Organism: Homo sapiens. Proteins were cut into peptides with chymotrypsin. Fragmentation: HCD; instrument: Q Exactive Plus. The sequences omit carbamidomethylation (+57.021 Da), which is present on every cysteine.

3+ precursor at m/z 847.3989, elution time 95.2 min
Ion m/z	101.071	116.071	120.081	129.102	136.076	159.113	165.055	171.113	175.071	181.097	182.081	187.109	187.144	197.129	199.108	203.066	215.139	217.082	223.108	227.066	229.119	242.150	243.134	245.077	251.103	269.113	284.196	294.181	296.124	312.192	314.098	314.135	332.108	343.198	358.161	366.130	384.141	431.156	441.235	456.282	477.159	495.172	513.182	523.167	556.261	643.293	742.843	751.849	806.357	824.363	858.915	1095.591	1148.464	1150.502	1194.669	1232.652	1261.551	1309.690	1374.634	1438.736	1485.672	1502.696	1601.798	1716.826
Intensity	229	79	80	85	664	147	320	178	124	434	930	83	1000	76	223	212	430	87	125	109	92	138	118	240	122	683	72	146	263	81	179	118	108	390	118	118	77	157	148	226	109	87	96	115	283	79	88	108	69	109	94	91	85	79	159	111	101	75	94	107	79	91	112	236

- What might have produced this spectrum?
  TIQLIQNHFVDEYDPTIEDSY
Est. probability: 0.99

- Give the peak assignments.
  Q immonium 101.071, F immonium 120.081, Y immonium 136.076, int(PT-CO) 171.113, int(DS-CO) 175.071, int(PT-H2O) 181.097, y1 182.081, a2 187.144, b2-H2O 197.129, int(PT) 199.108, int(DS) 203.066, b2 215.139, int(DE-CO) 217.082, int(DE-H2O) 227.066, int(IQ) 242.150, int(IE) 243.134, int(DE) 245.077, y2-H2O 251.103, y2 269.113, int(PTI-H2O) 294.181, int(DPT-H2O) 296.124, int(PTI) 312.192, int(EDS-H2O) 314.098, int(DPT) 314.135, int(EDS) 332.108, b3 343.198, int(IED) 358.161, y3-H2O 366.130, y3 384.141, int(PTIE) 441.235, b4 456.282, y4-H2O 495.172, y4 513.182, int(DEYD) 523.167, int(PTIED) 556.261, int(PTIEDS) 643.293, y7-H2O 806.357, y7 824.363, b14 2+ 858.915, b9 1095.591, b10 1194.669, b11 1309.690, b12 1438.736, b13 1601.798, b14 1716.826

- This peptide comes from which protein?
  GTPase HRas (HRAS, P01112), residues 20 to 40 (shared; other genes: 2).